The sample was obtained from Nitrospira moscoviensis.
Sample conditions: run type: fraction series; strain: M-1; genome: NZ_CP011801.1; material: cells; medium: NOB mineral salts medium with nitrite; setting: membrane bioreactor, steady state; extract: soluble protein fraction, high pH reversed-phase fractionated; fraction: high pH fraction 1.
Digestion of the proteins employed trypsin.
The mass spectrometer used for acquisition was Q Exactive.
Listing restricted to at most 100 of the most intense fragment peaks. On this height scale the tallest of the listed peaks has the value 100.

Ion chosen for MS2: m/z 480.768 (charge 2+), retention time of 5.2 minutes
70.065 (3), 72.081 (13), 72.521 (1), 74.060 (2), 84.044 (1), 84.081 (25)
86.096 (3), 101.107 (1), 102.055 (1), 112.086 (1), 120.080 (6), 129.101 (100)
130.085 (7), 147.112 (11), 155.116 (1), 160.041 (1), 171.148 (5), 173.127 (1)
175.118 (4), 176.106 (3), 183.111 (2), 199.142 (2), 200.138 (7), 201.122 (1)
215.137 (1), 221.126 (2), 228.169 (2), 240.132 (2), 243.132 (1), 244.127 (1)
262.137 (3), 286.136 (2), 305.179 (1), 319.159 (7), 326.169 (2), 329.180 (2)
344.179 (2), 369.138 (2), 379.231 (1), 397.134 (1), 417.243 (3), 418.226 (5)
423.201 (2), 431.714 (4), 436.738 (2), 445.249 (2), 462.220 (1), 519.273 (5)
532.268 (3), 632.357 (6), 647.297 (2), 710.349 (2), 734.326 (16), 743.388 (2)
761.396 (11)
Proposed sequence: AKELTVGDK (prob. 0.99)
Modifications: none
Theoretical neutral mass: 959.5288 Da
Intensity explained: 74%
Backbone bonds with an ion: 8 of 8
Protein's organism: Nitrospira moscoviensis
Residues whose order the peaks leave open: none
Matched peaks: 72.081 imm V; 74.060 imm T; 84.044 imm E-H2O; 84.081 imm K-NH3; 86.096 imm L/I; 101.107 imm K; 102.055 imm E; 129.101 y_1-H2O; 130.085 y_1-NH3; 147.112 y_1; 183.111 b_2-NH3; 200.138 b_2; 244.127 y_2-H2O; 262.137 y_2; 319.159 y_3; 326.169 ELT-H2O internal; 329.180 b_3; 344.179 ELT internal; 418.226 y_4; 436.738 y_8-NH3^2; 445.249 y_8^2; 519.273 y_5; 632.357 y_6; 743.388 y_7-H2O; 761.396 y_7
Probably mixed in: VKSDDLER, charge 2, m/z 481.25; its peaks: 175.118 y_1; 228.169 b_2; 417.243 y_3; 532.268 y_4; 647.297 y_5; 734.326 y_6